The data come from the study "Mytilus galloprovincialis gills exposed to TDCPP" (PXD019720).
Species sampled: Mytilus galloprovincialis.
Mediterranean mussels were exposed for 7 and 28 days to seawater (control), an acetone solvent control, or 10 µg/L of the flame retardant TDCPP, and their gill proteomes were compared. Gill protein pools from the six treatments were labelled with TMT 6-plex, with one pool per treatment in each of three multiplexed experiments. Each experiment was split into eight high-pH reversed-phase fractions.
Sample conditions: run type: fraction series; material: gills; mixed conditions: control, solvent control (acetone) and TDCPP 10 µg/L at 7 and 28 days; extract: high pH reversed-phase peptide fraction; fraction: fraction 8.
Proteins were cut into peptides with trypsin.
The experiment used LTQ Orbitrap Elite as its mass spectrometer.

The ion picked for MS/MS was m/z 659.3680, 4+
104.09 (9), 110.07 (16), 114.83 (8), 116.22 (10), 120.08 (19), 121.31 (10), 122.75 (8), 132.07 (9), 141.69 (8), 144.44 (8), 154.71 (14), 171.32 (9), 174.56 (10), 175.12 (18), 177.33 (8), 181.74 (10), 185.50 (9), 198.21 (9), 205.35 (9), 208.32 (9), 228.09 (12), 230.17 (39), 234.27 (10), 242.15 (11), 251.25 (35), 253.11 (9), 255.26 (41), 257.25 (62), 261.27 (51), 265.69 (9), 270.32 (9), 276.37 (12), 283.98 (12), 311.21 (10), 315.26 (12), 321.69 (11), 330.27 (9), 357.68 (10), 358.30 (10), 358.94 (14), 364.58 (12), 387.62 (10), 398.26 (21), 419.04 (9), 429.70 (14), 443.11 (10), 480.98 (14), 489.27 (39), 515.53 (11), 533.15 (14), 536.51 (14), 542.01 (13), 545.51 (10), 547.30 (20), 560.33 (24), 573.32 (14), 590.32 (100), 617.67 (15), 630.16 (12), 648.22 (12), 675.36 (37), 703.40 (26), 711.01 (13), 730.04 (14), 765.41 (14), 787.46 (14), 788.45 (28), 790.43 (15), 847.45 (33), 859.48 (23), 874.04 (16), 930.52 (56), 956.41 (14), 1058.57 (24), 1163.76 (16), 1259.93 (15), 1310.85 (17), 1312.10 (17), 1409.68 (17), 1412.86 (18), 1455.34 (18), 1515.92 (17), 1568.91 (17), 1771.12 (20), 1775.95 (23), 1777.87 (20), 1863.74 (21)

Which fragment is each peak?
y1 +R = 175.12; y4 +MIQ = 547.30; y5 +Q = 675.36; y6 +I = 788.45; y7 +A = 859.48; y8 +A = 930.52; y9 +Q = 1058.57; b2 +(+229.16)-VC(+57.02) = 489.27; b3 +T = 590.32; b4 +I = 703.40; b5 +S = 790.43; b6 +G = 847.45; b13 = 1775.95; internal SDK(+229.16) = 560.33; cleaved tag = 230.17

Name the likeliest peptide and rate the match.
* (+229.16)-VC(+57.02)TISGASDK(+229.16)VQAAIQMIQR, 99%

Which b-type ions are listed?
b2, b3, b4, b5, b6 and b13.